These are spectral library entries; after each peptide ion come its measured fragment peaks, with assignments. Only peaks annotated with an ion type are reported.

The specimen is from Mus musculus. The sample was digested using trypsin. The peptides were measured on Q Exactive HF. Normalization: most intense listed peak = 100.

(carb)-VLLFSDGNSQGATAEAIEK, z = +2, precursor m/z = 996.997
    m=143.082 i=19 <b1>
    m=147.113 i=8 <y1>
    m=228.171 i=3 <a2>
    m=256.166 i=100 <b2>
    m=258.145 i=16 <y2-H2O>
    m=272.123 i=3 <int(AEA)>
    m=276.156 i=10 <y2>
    m=341.254 i=2 <a3>
    m=369.252 i=40 <b3>
    m=389.240 i=10 <y3>
    m=460.277 i=25 <y4>
    m=516.313 i=9 <b4>
    m=589.324 i=10 <y5>
    m=660.355 i=12 <y6>
    m=761.407 i=17 <y7>
    m=814.420 i=2 <y8-H2O>
    m=832.444 i=12 <y8>
    m=889.463 i=31 <y9>
    m=1000.503 i=6 <y10-NH3>
    m=1017.515 i=2 <y10>
    m=1104.555 i=9 <y11>
    m=1218.579 i=4 <y12>
    m=1258.615 i=3 <y13-NH3>
    m=1275.611 i=15 <y13>
    m=1373.633 i=2 <y14-NH3>
    m=1390.630 i=6 <y14>
    m=1460.643 i=5 <y15-NH3>
    m=1477.666 i=10 <y15>
    m=1624.715 i=4 <y16>
Reliability: 90%

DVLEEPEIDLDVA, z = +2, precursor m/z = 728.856
    m=102.055 i=2 <imm(E)>
    m=187.108 i=81 <a2>
    m=189.123 i=22 <y2>
    m=215.103 i=73 <b2>
    m=328.187 i=28 <b3>
    m=340.186 i=19 <int(PEI)>
    m=344.145 i=34 <int(DLD)>
    m=354.168 i=3 <int(LEE-H2O)>
    m=372.177 i=23 <int(LEE)>
    m=455.215 i=93 <int(PEID)>
    m=457.230 i=41 <b4>
    m=665.309 i=6 <b6-H2O>
    m=683.324 i=100 <b6>
    m=812.368 i=6 <b7>
Reliability: 99%